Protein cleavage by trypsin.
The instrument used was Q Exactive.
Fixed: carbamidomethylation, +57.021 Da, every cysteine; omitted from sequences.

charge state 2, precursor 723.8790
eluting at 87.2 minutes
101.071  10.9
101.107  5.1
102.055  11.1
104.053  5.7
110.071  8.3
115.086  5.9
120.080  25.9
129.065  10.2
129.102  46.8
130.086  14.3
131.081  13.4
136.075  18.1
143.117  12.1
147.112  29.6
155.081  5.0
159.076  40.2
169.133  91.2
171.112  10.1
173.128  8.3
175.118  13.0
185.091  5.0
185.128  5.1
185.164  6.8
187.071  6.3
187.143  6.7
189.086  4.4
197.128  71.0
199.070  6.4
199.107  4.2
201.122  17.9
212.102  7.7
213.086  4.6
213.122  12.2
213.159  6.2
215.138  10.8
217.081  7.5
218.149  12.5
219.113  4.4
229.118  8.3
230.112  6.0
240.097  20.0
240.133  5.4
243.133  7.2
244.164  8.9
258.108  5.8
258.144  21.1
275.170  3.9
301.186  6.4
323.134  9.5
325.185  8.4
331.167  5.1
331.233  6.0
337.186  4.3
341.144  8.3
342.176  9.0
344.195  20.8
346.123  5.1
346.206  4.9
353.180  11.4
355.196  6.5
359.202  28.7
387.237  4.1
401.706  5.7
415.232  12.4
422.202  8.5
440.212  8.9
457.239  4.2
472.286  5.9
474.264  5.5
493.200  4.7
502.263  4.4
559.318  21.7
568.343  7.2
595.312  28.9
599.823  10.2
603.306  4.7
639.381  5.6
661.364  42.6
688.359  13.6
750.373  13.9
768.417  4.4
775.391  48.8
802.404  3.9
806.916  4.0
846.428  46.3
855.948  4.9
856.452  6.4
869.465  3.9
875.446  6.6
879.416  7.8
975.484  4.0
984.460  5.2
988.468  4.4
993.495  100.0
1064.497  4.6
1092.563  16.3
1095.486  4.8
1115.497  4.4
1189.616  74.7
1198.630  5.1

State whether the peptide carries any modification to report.
No, none to report.

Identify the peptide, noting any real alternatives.
SAVPVFASESLPSR
Chance of being right: 0.90

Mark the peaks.
175.118 is y1; 359.202 is y3; 472.286 is y4; 559.318 is y5; 688.359 is y6; 775.391 is y7; 846.428 is y8; 993.495 is y9; 1092.563 is y10; 1189.616 is y11; 595.312 is y11++; 159.076 is b2; 258.144 is b3; 355.196 is b4; 342.176 is y3-NH3; 240.133 is b3-H2O; 337.186 is b4-H2O; 131.081 is a2; 344.195 is int PVF; 415.232 is int PVFA; 502.263 is int PVFAS; 102.055 is immonium E; 120.080 is immonium F